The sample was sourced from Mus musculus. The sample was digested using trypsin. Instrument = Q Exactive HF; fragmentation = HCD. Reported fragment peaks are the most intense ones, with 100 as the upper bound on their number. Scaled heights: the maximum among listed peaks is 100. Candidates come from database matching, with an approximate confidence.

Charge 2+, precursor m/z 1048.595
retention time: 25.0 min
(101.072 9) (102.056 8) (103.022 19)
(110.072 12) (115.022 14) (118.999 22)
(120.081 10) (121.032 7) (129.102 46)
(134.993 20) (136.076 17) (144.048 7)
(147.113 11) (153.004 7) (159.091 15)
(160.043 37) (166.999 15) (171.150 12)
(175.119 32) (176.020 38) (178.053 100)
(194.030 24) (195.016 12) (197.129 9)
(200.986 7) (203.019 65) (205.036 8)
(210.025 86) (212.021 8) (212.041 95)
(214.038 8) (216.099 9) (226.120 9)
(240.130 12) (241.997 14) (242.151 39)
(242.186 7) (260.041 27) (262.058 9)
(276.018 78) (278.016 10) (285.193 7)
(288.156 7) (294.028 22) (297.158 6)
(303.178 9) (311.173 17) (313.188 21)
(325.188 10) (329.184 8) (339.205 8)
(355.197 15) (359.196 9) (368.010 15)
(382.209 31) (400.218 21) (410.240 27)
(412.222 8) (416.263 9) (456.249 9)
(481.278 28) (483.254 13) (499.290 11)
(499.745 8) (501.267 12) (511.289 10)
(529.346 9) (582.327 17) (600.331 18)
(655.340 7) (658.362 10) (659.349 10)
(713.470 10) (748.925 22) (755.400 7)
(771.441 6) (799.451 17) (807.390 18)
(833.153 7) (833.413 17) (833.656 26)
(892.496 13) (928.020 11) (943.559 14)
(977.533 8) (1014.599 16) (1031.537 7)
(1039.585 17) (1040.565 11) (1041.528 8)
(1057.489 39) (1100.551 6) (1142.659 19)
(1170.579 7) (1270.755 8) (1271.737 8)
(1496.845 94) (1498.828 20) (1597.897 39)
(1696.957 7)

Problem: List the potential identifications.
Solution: AAVASVTPEKQATELALLQR (0.99)

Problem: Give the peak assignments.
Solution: 1496.85 is y13, 242.15 is b3, 1597.90 is y14, 175.12 is y1, 382.21 is b5-H2O, 481.28 is b6-H2O, 748.93 is y13(2+), 313.19 is b4, 400.22 is b5, 1142.66 is y10, 600.33 is b7, 799.45 is y14(2+), 582.33 is b7-H2O, 1039.59 is precursor-H2O(2+), 1014.60 is y9, 355.20 is int. PEK, 943.56 is y8, 483.25 is int. PEKQ, 892.50 is y16(2+), 499.29 is b6, 928.02 is y17(2+), 713.47 is y6, 416.26 is y3, 303.18 is y2, 359.20 is int. ASVT, 529.35 is y4, 456.25 is int. TPEK, 101.07 is immonium Q, 1270.76 is y11, 329.18 is int. AVAS, 102.06 is immonium E, 655.34 is int. PEKQAT, 1696.96 is y15, 288.16 is int. SVT, 285.19 is a4